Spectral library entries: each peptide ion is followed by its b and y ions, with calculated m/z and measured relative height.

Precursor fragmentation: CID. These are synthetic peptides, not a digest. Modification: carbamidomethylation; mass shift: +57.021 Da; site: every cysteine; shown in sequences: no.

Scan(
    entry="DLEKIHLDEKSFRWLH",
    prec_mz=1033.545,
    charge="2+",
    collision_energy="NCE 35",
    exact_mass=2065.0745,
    mz=[358.161, 455.240, 486.256, 599.340, 611.341, 734.378, 736.399, 758.410, 790.920, 806.428, 845.442, 849.483, 854.968, 899.468, 919.489, 956.010, 964.510, 973.537, 976.031, 1093.552, 1102.579, 1217.606, 1221.647, 1330.690, 1455.748, 1467.749, 1580.833, 1611.849, 1797.928, 1911.012],
    rel=[0.020, 0.020, 0.030, 0.130, 0.040, 0.030, 0.080, 0.060, 0.020, 0.030, 0.170, 0.150, 0.180, 0.080, 0.070, 1.000, 0.800, 0.140, 0.460, 0.100, 0.440, 0.240, 0.110, 0.230, 0.030, 0.410, 0.090, 0.040, 0.020, 0.050],
    ion=["b3", "y3", "b4", "b5", "y4", "y11^2+", "b6", "y5", "y12^2+", "b13^2+", "y6", "b7", "y13^2+", "b14^2+", "y14^2+", "b15^2+", "b8", "y7", "y15^2+", "b9", "y8", "y9", "b10", "y10", "b12", "y11", "y12", "b13", "b14", "b15"]
)

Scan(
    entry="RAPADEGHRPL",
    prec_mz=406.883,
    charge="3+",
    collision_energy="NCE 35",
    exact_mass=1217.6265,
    mz=[228.146, 229.155, 256.135, 261.661, 290.172, 320.656, 349.167, 354.693, 385.256, 396.235, 417.696, 495.747, 496.251, 511.262, 522.315, 531.770, 544.273, 579.336, 640.305, 697.326, 708.379],
    rel=[0.070, 0.200, 0.020, 0.330, 0.520, 0.040, 0.020, 0.490, 0.280, 0.180, 0.030, 0.390, 0.200, 1.000, 0.200, 0.040, 0.010, 0.180, 0.200, 0.110, 0.030],
    ion=["b2", "y2", "b5^2+", "y4^2+", "y5^2+", "b6^2+", "b7^2+", "y6^2+", "y3", "b4", "b8^2+", "b9^2+", "y9^2+", "b5", "y4", "y10^2+", "b10^2+", "y5", "b6", "b7", "y6"]
)

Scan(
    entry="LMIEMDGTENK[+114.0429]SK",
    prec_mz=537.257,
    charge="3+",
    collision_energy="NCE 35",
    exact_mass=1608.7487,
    mz=[234.145, 245.132, 358.216, 439.222, 476.283, 487.258, 496.736, 562.256, 590.326, 618.299, 626.777, 683.319, 719.368, 733.326, 748.840, 877.437],
    rel=[0.020, 0.140, 0.020, 0.030, 0.020, 0.030, 0.020, 0.070, 0.030, 0.040, 0.130, 1.000, 0.030, 0.010, 0.100, 0.010],
    ion=["y2", "b2", "b3", "y7^2+", "y3", "b4", "y8^2+", "y9^2+", "y4", "b5", "y10^2+", "y11^2+", "y5", "b6", "y12^2+", "y7"]
)

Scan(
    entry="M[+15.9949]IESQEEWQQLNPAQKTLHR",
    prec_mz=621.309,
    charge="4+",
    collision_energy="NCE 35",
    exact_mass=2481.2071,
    mz=[261.127, 312.178, 327.706, 390.169, 425.262, 427.254, 435.918, 475.780, 477.201, 478.604, 526.310, 532.802, 540.630, 583.645, 589.344, 605.260, 626.659, 653.373, 654.405, 669.345, 698.356, 717.402, 734.303, 741.370, 770.039, 779.065, 782.463, 810.442, 853.500, 863.345, 874.963, 939.484, 1049.424, 1177.483],
    rel=[0.056, 0.022, 0.011, 0.067, 0.056, 0.022, 0.022, 0.189, 0.078, 0.078, 0.056, 0.489, 0.333, 0.078, 0.933, 0.444, 0.033, 1.000, 0.200, 0.044, 0.289, 0.656, 0.144, 0.556, 0.033, 0.056, 0.033, 0.378, 0.022, 0.433, 0.078, 0.022, 0.067, 0.011],
    ion=["b2", "y2", "y5^2+", "b3", "y3", "y7^2+", "y11^3+", "y8^2+", "b4", "y12^3+", "y4", "y9^2+", "y13^3+", "y14^3+", "y10^2+", "b5", "y15^3+", "y11^2+", "y5", "y16^3+", "y17^3+", "y12^2+", "b6", "y18^3+", "b19^3+", "y19^3+", "y6", "y13^2+", "y7", "b7", "y14^2+", "y15^2+", "b8", "b9"]
)